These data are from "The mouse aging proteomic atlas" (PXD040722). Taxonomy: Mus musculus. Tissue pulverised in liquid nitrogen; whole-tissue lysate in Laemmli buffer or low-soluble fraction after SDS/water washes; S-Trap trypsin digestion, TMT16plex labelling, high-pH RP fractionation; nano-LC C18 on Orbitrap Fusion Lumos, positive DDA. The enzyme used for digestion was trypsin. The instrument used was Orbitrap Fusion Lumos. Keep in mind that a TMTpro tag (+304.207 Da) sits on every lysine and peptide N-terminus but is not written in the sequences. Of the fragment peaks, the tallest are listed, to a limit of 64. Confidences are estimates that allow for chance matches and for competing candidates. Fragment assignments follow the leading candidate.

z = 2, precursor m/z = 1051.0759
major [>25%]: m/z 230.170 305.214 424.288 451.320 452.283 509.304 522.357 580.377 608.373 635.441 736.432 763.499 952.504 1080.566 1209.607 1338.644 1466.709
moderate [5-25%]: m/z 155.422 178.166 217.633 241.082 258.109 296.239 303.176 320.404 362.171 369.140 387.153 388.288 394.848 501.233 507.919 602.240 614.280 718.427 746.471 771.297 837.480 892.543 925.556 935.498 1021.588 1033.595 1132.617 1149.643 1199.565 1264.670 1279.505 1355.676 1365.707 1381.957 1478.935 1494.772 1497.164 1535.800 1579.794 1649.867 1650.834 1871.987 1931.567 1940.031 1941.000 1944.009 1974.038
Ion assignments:
m/z 451.32: y1 +K
m/z 522.36: y2 +A
m/z 635.44: y3 +L
m/z 763.50: y4 +Q
m/z 892.54: y5 +E
m/z 1021.59: y6 +E
m/z 1149.64: y7 +Q
m/z 1264.67: y8 +D
m/z 1365.71: y9 +T
m/z 1649.87: y12 +GVQ
m/z 452.28: b1 +F
m/z 509.30: b2 +G
m/z 608.37: b3 +V
m/z 736.43: b4 +Q
m/z 837.48: b5 +T
m/z 952.50: b6 +D
m/z 1080.57: b7 +Q
m/z 1209.61: b8 +E
m/z 1338.64: b9 +E
m/z 1466.71: b10 +Q
m/z 1579.79: b11 +L
m/z 1650.83: b12 +A
m/z 746.47: y4-NH3
m/z 1132.62: y7-NH3
m/z 718.43: b4-H2O
m/z 424.29: a1
m/z 580.38: a3
m/z 258.11: QE internal
m/z 369.14: QEE-H2O internal
m/z 387.15: QEE internal
m/z 305.21: tag ion
Best match: FGVQTDQEEQLAK
Conf.: very strong, 99%
Modifications: only the fixed ones; Calculated monoisotopic mass: 2100.1348 Da; Error: +1.2 ppm; Matched intensity: 75%; Cleavages seen: 12 of 12; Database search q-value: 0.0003; Protein's organism: Mus musculus; Stretches of unproven order: none